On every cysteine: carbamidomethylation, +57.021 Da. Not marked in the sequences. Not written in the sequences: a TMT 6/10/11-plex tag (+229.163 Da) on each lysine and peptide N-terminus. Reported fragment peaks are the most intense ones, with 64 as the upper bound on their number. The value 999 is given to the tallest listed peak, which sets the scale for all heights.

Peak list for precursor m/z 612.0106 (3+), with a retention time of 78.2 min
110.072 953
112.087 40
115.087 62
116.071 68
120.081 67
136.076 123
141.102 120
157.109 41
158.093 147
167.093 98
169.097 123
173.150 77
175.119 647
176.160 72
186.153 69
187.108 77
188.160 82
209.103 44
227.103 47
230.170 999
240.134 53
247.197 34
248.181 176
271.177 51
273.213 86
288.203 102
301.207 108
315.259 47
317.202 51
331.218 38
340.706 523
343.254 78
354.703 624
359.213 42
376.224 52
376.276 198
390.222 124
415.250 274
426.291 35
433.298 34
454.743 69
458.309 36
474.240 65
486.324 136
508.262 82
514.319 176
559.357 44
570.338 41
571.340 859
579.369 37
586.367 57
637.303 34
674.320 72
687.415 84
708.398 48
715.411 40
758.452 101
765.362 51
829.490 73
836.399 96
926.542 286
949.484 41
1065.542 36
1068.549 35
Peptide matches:
* ANVGHAEPAAGATGLLR | firm
PTMs: only the fixed ones
Elemental formula: C76[13C]4H133N24[15N]O24
Calculated mass: 1833.0060 Da
Precursor mass error: +2.2 ppm
Bonds covered: 14 of 16
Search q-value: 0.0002
Measured neutral mass: 1833.010 Da
Stretches of unproven order: G11-A12, G14-L15
Ions assigned:
110.072 953 immonium H
112.087 40 immonium R-NH3
115.087 62 none
116.071 68 none
120.081 67 none
136.076 123 none
141.102 120 int. PA-CO
157.109 41 y1-H2O
158.093 147 y1-NH3
167.093 98 none
169.097 123 int. PA
173.150 77 none
175.119 647 y1
176.160 72 none
186.153 69 none
187.108 77 none
188.160 82 none
209.103 44 int. HA
227.103 47 int. EP
230.170 999 whole tag
240.134 53 int. PAA
247.197 34 none
248.181 176 none
271.177 51 y2-NH3
273.213 86 a1
288.203 102 y2
301.207 108 b1
315.259 47 none
317.202 51 none
331.218 38 none
340.706 523 none
343.254 78 none
354.703 624 b5²⁺
359.213 42 none
376.224 52 none
376.276 198 none
390.222 124 b6²⁺
415.250 274 b2
426.291 35 none
433.298 34 none
454.743 69 b7²⁺
458.309 36 y4
474.240 65 none
486.324 136 a3
508.262 82 none
514.319 176 b3
559.357 44 y5
570.338 41 none
571.340 859 b4
579.369 37 none
586.367 57 none
637.303 34 none
674.320 72 none
687.415 84 y7
708.398 48 b5
715.411 40 none
758.452 101 y8
765.362 51 none
829.490 73 y9
836.399 96 none
926.542 286 y10
949.484 41 none
1065.542 36 none
1068.549 35 none
Likely co-fragmented peptide: YDEAGALVR, 2+, precursor 611.84. Ions: 508.262 [b2]; 586.367 [y6]; 637.303 [b3]; 715.411 [y7]; 765.362 [b5]; 836.399 [b6]; 949.484 [b7]

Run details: In terms of species, the sample is from Emiliania huxleyi. Proteins were cut into peptides with trypsin. Spectra were acquired by HCD fragmentation; the instrument was Q Exactive HF.